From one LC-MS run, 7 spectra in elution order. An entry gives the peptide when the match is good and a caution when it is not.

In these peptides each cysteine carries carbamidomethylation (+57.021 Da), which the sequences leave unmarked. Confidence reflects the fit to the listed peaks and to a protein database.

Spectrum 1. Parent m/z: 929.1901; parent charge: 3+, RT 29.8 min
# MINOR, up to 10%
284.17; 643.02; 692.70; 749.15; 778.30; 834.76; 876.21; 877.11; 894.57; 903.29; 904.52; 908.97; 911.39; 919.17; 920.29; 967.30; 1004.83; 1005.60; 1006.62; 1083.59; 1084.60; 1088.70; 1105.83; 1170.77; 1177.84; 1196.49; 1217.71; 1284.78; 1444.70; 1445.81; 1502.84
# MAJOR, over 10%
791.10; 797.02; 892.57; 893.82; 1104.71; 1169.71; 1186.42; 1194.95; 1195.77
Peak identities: 778.30 = y8, 892.57 = y9, 1005.60 = y10, 1104.71 = y11, 1217.71 = y12, 903.29 = y17++, 967.30 = y18++, 1194.95 = y23++, 797.02 = y23+++, 284.17 = b3, 791.10 = y23-H2O+++, 1105.83 = y11 iso1
Proposed sequence: ALVIPGSVDKKTETQIVINGAAFTSPK via the M+1 peak
Estimated probability: 90%
Chemical formula: C125H210N32O39
Theoretical neutral mass: 2783.5433 Da
Matched intensity: 49%
Backbone bonds with an ion: 9 of 26
Organism: Eubacterium limosum
Measured neutral mass: 2784.548 Da (M+1 peak)

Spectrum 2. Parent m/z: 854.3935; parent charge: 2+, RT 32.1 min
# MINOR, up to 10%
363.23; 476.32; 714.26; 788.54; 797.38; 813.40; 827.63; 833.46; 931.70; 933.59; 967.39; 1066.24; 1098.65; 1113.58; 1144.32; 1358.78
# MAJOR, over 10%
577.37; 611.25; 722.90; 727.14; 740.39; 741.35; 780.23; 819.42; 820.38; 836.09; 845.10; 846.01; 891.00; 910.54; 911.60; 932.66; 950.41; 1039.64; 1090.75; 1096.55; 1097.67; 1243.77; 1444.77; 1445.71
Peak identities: 363.23 = y3, 476.32 = y4, 577.37 = y5, 740.39 = y6, 910.54 = y8, 1039.64 = y9, 1096.55 = y10, 1243.77 = y11, 1444.77 = y13, 722.90 = y13++, 788.54 = y14++, 611.25 = b5, 797.38 = b7, 967.39 = b9, 1445.71 = b13, 780.23 = b7-NH3, 950.41 = b9-NH3, 1113.58 = b10-NH3, 845.10 = precursor-H2O++, 741.35 = y6 iso1, 911.60 = y8 iso1, 1097.67 = y10 iso1
Proposed sequence: MMSNFGEGIYTLTDK via the M+1 peak
Estimated probability: 99%
Chemical formula: C74H115N17O25S2
Theoretical neutral mass: 1705.7691 Da
Matched intensity: 58%
Backbone bonds with an ion: 11 of 14
Organism: Eubacterium limosum
Measured neutral mass: 1706.772 Da (M+1 peak)

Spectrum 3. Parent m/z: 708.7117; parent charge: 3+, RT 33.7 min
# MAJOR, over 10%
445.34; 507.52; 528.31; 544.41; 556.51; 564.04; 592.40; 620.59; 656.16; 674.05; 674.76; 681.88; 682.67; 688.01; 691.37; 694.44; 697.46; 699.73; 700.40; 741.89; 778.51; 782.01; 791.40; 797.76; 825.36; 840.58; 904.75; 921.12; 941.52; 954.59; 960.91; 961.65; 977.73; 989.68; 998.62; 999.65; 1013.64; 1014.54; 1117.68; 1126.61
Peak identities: 445.34 = y4, 544.41 = y5, 691.37 = y6, 778.51 = y7, 941.52 = y8, 998.62 = y9, 556.51 = y10++, 921.12 = y16++, 977.73 = y17++, 528.31 = b5, 507.52 = b9++, 1126.61 = b10, 564.04 = b10++, 592.40 = b11++, 674.05 = b12++, 840.58 = b15++, 904.75 = b16++, 960.91 = b17++, 989.68 = b18++, 782.01 = b14-H2O++, 999.65 = y9 iso1
Proposed sequence: VALN[Deamidated]EKDEIIGYSFVQLGK
Estimated probability: 95%
Chemical formula: C97H154N22O31
Theoretical neutral mass: 2123.1150 Da
Matched intensity: 62%
Backbone bonds with an ion: 13 of 18
Organism: Eubacterium limosum
Measured neutral mass: 2123.113 Da

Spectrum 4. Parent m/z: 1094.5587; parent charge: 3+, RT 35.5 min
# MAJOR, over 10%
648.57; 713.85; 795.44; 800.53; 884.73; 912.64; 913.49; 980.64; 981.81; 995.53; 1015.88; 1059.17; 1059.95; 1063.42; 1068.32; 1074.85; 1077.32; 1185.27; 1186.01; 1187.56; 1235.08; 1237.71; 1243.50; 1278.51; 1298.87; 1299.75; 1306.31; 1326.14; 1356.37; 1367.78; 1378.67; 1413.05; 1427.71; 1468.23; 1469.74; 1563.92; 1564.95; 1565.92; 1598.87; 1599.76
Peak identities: 648.57 = y6, 795.44 = y7, 980.64 = y9, 1598.87 = y15, 1077.32 = y21++, 1185.27 = y23++, 1235.08 = y24++, 1298.87 = y25++, 1356.37 = y26++, 1413.05 = y27++, 1469.74 = y28++, 912.64 = b9, 1243.50 = b25++, 1468.23 = b29++, 884.73 = a9 or y17++, 913.49 = b9 iso1, 981.81 = y9 iso1, 1599.76 = y15 iso1
Proposed sequence: GSQAILDKVTDTLGLAVGDTTEDGKFSVDATR via the M+1 peak
Estimated probability: 90%
Chemical formula: C139H230N38O53
Theoretical neutral mass: 3279.6470 Da
Matched intensity: 49%
Backbone bonds with an ion: 12 of 31
Measured neutral mass: 3280.654 Da (M+1 peak)

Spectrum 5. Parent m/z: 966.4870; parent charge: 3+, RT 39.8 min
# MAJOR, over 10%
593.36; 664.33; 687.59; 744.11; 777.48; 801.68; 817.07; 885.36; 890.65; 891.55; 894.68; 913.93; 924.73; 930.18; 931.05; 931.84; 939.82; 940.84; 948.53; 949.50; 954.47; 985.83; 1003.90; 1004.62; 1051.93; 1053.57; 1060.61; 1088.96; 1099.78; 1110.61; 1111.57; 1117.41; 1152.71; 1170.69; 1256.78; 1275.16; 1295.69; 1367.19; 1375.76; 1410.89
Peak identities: 593.36 = y5, 664.33 = y6, 777.48 = y7, 890.65 = y8, 1053.57 = y9, 1110.61 = y10, 1295.69 = y12, 1410.89 = y13, 687.59 = b12++, 744.11 = b13++, 801.68 = b14++, 1060.61 = b19++, 1117.41 = b20++, 1152.71 = b21++, 1375.76 = b25++, 891.55 = y8 iso1, 1111.57 = y10 iso1
Proposed sequence: TPNTDIFKDILDLDGQGYLIADETTK via the M+1 peak
Estimated probability: 90%
Chemical formula: C128H202N30O46
Theoretical neutral mass: 2895.4389 Da
Matched intensity: 44%
Backbone bonds with an ion: 10 of 25
Organism: Eubacterium limosum
Measured neutral mass: 2896.439 Da (M+1 peak)

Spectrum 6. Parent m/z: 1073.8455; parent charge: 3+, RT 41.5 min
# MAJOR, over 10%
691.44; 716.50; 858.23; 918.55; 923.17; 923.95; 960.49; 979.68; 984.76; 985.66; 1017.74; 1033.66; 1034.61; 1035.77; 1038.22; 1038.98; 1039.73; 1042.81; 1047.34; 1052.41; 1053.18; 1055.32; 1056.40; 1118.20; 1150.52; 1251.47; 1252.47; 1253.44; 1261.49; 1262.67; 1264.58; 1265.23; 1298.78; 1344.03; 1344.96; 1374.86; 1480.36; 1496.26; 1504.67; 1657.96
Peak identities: 691.44 = y6, 918.55 = y8, 1033.66 = y9, 1261.49 = y11, 1374.86 = y12, 858.23 = y15++, 984.76 = y18++, 1344.03 = y25++, 1150.52 = b10, 1251.47 = b11, 1504.67 = b14, 923.17 = b17++, 979.68 = b18++, 1264.58 = b23++, 1480.36 = b27++, 1034.61 = y9 iso1, 1252.47 = b11 iso1, 1262.67 = y11 iso1
Proposed sequence: CIEEPAN[Deamidated]GDYTPGVLNLIDLDNIDMNALK via the M+1 peak
Estimated probability: 90%
Chemical formula: C138H220N34O50S2
Theoretical neutral mass: 3217.5159 Da
Matched intensity: 50%
Backbone bonds with an ion: 10 of 28
Organism: Eubacterium limosum
Measured neutral mass: 3218.515 Da (M+1 peak)

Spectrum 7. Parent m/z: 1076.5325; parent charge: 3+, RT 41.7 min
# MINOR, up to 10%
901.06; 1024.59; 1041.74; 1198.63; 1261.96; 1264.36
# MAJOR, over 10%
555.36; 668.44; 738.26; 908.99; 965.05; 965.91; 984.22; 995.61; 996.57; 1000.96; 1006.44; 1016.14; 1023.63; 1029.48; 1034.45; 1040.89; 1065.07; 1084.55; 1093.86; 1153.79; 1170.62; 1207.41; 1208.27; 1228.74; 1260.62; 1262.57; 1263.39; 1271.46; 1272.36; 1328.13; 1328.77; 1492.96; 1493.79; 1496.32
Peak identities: 1034.45 = y10, 1260.62 = y12, 908.99 = y17++, 1000.96 = y19++, 1029.48 = y20++, 1093.86 = y21++, 1207.41 = y23++, 1271.46 = y24++, 1328.13 = y25++, 1170.62 = b10, 1040.89 = b19++, 1198.63 = y23-H2O++, 555.36 = b5-H2O, 1023.63 = b9-H2O, 1024.59 = b9-H2O iso1
Proposed sequence: EISDQIQNLEGALQDVN[Deamidated]VIIGSTDGHEFGK
Estimated probability: 60%
Competing matches: EISDQIQNLEGALQ[Deamidated]DVNVIIGSTDGHEFGK (prob. 15%); EISDQIQNLEGALQDVNVIIGSTDGHEFGK via the M+1 peak (prob. 10%)
Measured neutral mass: 3226.576 Da

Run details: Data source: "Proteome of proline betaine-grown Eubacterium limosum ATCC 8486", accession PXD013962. The origin of the sample is Eubacterium limosum. The study asks which enzymes let the human gut acetogen Eubacterium limosum demethylate proline betaine to N-methyl proline. Cells grown on defined medium with proline betaine were profiled by proteomics, and the proteomes were compared with lactate-grown cells to find the proline betaine:tetrahydrofolate methyltransferase system. Conditions of this sample: strain: ATCC 8486; material: cells; medium: defined medium with 50 mM proline betaine; treatment: growth substrate proline betaine. The proteins underwent trypsin digestion. The instrument in this experiment was Orbitrap Fusion. Fragment m/z values are accurate only to about 0.5.